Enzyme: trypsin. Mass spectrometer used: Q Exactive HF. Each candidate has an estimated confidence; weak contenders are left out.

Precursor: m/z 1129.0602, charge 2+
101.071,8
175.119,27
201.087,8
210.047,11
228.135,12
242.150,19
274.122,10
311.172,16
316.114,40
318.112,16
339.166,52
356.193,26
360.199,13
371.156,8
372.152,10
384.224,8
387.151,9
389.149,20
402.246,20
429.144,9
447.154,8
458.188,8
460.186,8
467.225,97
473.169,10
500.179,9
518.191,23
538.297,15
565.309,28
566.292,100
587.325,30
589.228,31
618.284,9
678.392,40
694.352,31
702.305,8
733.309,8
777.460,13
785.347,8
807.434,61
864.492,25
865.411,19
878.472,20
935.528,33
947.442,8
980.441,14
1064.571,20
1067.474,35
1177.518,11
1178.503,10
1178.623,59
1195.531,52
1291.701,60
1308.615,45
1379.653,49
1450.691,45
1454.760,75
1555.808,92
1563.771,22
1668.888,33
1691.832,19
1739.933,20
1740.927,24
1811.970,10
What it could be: {"[-17.0265]-QNLQVQLAAIQSDYDNLNAR": "firm, 99%"}
Modified residues: cyclisation to pyroglutamate on the N-terminus | Molecular formula: C96H153N29O34 | Monoisotopic mass: 2256.1135 Da | Explained intensity: 51% | Backbone bonds with an ion: 14 of 19
Annotation: 175.119: y1 +R; 360.199: y3 +NA; 587.325: y5 +NL; 865.411: y7 +YD; 980.441: y8 +D; 1067.474: y9 +S; 1195.531: y10 +Q; 1308.615: y11 +I; 1379.653: y12 +A; 1450.691: y13 +A; 1563.771: y14 +L; 1691.832: y15 +Q; 339.166: b3 +[-17.0265]-QNL; 467.225: b4 +Q; 566.292: b5 +V; 694.352: b6 +Q; 807.434: b7 +L; 878.472: b8 +A; 1177.518: y10-H2O; 1178.503: y10-NH3; 311.172: a3; 538.297: a5; 228.135: int(NL); 242.150: int(LQ); 356.193: int(NLQ); 384.224: int(QLAA); 101.071: immonium Q